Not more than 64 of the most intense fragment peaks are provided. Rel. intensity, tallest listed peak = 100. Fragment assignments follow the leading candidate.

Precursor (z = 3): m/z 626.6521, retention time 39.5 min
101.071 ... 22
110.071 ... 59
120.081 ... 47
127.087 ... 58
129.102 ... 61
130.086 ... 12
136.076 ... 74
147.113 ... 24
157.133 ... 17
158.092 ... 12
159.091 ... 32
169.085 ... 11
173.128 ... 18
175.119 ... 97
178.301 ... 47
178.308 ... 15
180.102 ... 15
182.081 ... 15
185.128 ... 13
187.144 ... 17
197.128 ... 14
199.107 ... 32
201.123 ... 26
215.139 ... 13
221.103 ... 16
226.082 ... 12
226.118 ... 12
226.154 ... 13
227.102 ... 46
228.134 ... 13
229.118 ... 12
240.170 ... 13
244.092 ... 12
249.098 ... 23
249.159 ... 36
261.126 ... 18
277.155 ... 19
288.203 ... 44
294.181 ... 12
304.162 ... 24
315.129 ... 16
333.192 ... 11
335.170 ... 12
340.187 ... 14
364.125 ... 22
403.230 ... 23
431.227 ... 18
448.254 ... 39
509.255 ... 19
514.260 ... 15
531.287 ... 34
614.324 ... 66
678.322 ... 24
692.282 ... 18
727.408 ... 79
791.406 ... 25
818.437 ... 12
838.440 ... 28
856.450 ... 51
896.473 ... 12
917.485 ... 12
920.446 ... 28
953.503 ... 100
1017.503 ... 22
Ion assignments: 175.12 is y1 | 304.16 is y2 | 403.23 is y3 | 531.29 is y4 | 678.32 is y5 | 791.41 is y6 | 920.45 is y7 | 1017.50 is y8 | 509.26 is y8++ | 277.16 is b2 | 448.25 is b3 | 431.23 is b7++ | 158.09 is y1-NH3 | 514.26 is y4-NH3 | 614.32 is y5-CH4SO | 727.41 is y6-CH4SO | 856.45 is y7-CH4SO | 953.50 is y8-CH4SO | 249.16 is a2 | 315.13 is internal ENA | 340.19 is internal PEL | 101.07 is immonium Q | 136.08 is immonium Y
Best match: IYK(+43.01)VENAPELM(+15.99)QVER
Assignment confidence: 90%
Modifications: carbamylation on K3 and oxidation on M11 | Elemental formula: C81H132N22O27S | Theoretical neutral mass: 1876.9353 Da | Bond coverage: 10 of 14 | Protein match: NADH dehydrogenase [ubiquinone] 1 beta subcomplex subunit 3 (O3P69_006691, A0AAW0U0F6) | Protein positions: 159-173 | Taxon: Scylla paramamosain

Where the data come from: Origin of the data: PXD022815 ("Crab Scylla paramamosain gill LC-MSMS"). The sample was prepared from Scylla paramamosain. Enzymatic digestion was performed using trypsin. Instrument = Orbitrap Fusion Lumos; fragmentation = HCD.